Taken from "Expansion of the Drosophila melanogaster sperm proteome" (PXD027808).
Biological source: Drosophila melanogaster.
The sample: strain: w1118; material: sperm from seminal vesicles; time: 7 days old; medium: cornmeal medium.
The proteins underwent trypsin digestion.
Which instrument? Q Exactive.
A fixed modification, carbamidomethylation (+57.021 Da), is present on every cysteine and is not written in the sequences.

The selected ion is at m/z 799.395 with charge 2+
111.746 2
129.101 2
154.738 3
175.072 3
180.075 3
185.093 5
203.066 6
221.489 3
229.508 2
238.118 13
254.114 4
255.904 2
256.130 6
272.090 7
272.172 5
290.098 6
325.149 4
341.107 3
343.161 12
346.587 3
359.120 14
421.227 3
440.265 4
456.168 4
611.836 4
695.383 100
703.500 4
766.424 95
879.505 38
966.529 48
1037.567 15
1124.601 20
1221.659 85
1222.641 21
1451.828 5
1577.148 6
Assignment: SDSSPSASIAPTGPAPR
How sure: 0.99
Runners-up: n/a
Modified residues: none
Calculated monoisotopic mass: 1596.7744 Da
Share of listed intensity explained: 87%
Backbone bonds with an ion: 11 of 16
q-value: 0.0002
Precursor neutral mass: 1596.775 Da
Stretches of unproven order: S1-D2, P11-G13, P14-A15, P16-R17
Assigned peaks:
a2: 175.072
internal SP: 185.093
b2: 203.066
internal PSA-18: 238.118
internal PSA: 256.130
b3-18: 272.090
y2: 272.172
b3: 290.098
internal SPSA: 343.161
b4-18: 359.120
y4: 440.265
b5-18: 456.168
y7: 695.383
y8: 766.424
y9: 879.505
y10: 966.529
y11: 1037.567
y12: 1124.601
y13: 1221.659